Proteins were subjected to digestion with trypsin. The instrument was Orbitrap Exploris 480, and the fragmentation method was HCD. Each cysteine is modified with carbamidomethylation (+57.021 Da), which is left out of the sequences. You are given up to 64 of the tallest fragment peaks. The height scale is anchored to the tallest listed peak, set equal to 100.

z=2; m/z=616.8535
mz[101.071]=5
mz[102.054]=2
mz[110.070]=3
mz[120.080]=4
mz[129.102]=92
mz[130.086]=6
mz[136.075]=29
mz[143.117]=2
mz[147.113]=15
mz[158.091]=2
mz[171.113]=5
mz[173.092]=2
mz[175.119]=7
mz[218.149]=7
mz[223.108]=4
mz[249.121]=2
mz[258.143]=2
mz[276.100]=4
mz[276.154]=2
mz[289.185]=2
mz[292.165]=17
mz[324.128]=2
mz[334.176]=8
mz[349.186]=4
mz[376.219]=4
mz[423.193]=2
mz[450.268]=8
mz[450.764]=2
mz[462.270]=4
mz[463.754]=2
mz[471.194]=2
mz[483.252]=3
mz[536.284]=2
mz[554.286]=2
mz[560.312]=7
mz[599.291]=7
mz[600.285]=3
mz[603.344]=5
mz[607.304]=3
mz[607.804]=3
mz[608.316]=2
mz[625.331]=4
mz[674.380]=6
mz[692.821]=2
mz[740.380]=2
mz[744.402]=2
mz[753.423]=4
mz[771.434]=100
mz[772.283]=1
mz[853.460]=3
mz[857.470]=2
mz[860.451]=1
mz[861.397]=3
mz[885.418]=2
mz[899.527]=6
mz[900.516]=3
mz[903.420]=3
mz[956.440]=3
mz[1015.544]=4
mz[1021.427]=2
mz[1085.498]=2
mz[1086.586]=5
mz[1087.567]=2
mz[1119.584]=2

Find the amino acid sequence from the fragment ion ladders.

Precursor m/z 616.8535 at 2+ works out to 1231.692 Da neutral mass.

Beginning at water plus a proton (19.018), read the y ions from the C-terminus:
y1 147.113: +128.095 = K
y2 218.149: +71.036 = A
y3 289.185: +71.036 = A
y4 376.219: +87.034 = S
y? 603.344: +227.125 = maybe A + R, or L/I + N, or Q + V; order not shown
y? 674.380: +71.036 = A
y? 771.434: +97.054 = P
y? 899.527: +128.093 = K
Between the last y ion and the whole peptide (MH+): 333.17 = an unread stretch

In the b series, reading runs from the N-terminus and begins at a proton (1.007):
b2 171.113: +170.106 = maybe A + V, or G + L/I; order not shown
b3 334.176: +163.063 = Y
b4 462.270: +128.094 = K
b? 744.402: +282.132 = an unread stretch
b? 1086.586: +342.184 = maybe R + W; order not shown
Last b -> MH+ - H2O (whole peptide): 128.10 = K

b 744.402 plus y 603.344 differs from the neutral mass plus two protons by 114.04 = possibly N, or G + G
b 744.402 plus y 376.219 differs from the neutral mass plus two protons by 113.09 = L/I

Reading, N- to C-terminus: [170.106]YKPA[114.04]LSAAK (unresolved stretches are given as masses). Leu and Ile weigh the same, so both are written L.

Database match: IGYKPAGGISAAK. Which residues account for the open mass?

170.106 = IG (calculated 170.106)
114.04 = GG (calculated 114.043)
Whole peptide: calculated 1231.692 Da, measured 1231.692.

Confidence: 99%
Annotation: [(771.43, "y9"), (129.10, "y1-H2O"), (136.08, "imm. Y"), (292.17, "YK internal"), (147.11, "y1"), (334.18, "b3"), (450.27, "y10 2+"), (560.31, "y12 2+"), (218.15, "y2"), (130.09, "y1-NH3"), (899.53, "y10"), (674.38, "y8"), (1086.59, "b12"), (171.11, "b2"), (603.34, "y7"), (349.19, "GYK internal"), (376.22, "y4"), (462.27, "b4"), (753.42, "y9-H2O"), (483.25, "PAGGIS internal"), (289.19, "y3"), (463.75, "b10-H2O 2+"), (258.14, "GIS internal"), (744.40, "b8"), (143.12, "a2")]